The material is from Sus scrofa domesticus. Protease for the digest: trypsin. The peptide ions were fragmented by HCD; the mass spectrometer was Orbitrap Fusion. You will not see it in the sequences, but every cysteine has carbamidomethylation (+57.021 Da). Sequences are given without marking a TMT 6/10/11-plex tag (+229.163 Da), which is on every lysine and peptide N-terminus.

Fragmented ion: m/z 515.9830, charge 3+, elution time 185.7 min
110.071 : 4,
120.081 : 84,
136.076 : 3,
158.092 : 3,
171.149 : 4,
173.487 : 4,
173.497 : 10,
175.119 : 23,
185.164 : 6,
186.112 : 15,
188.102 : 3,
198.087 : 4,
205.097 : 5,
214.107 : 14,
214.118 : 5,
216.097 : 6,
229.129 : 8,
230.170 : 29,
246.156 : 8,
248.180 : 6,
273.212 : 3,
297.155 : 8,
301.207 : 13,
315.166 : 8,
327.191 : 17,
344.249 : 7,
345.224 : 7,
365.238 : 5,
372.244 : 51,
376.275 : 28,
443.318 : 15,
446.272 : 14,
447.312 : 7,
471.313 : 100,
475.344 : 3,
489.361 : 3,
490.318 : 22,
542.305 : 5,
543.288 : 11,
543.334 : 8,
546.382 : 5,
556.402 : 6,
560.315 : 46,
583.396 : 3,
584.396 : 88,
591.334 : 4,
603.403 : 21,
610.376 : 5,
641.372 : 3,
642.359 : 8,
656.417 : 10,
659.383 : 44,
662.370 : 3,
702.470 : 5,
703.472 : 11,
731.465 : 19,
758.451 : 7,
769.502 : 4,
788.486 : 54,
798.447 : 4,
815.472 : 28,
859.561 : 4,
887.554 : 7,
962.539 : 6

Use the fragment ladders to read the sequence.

Precursor m/z 515.9830 at 3+ works out to 1544.927 Da neutral mass.

We read the y series from the C-terminus, starting from water plus a proton (19.018):
y1 175.119: +156.101 = R
y2 246.156: +71.037 = A
y3 345.224: +99.068 = V
y4 446.272: +101.048 = T
y5 560.315: +114.043 = N
y6 659.383: +99.068 = V
y7 758.451: +99.068 = V
y8 815.472: +57.021 = G
y9 962.539: +147.067 = F
Subtracting the last y ion from MH+: 583.40 = residues not identified by this step

In the b series, reading runs from the N-terminus and begins at a proton (1.007):
b1 301.207: +300.200 = A with the terminal +229.16
b2 372.244: +71.037 = A
b3 471.313: +99.069 = V
b4 584.396: +113.083 = L/I
b5 731.465: +147.069 = F
b6 788.486: +57.021 = G
b7 887.554: +99.068 = V

Matched to AAVLFGVVNTVAR, 1544.924 Da calc. Caveat: nothing in these steps tells L from I.

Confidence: secure
Ion assignments:
F immonium: 120.081
y1-NH3+: 158.092
y1+: 175.119
int(NT-CO): 188.102
int(NT-H2O): 198.087
int(FG): 205.097
int(VN): 214.118
int(NT): 216.097
y2-NH3+: 229.129
intact tag: 230.170
y2+: 246.156
a1+: 273.212
int(VNT-H2O): 297.155
b1+: 301.207
int(VNT): 315.166
a2+: 344.249
y3+: 345.224
b2+: 372.244
a3+: 443.318
y4+: 446.272
b3+: 471.313
y5-H2O+: 542.305
y5-NH3+: 543.288
a4+: 556.402
y5+: 560.315
b4+: 584.396
y6-H2O+: 641.372
y6-NH3+: 642.359
y6+: 659.383
a5+: 703.472
b5+: 731.465
y7+: 758.451
b6+: 788.486
y8-NH3+: 798.447
y8+: 815.472
a7+: 859.561
b7+: 887.554
y9+: 962.539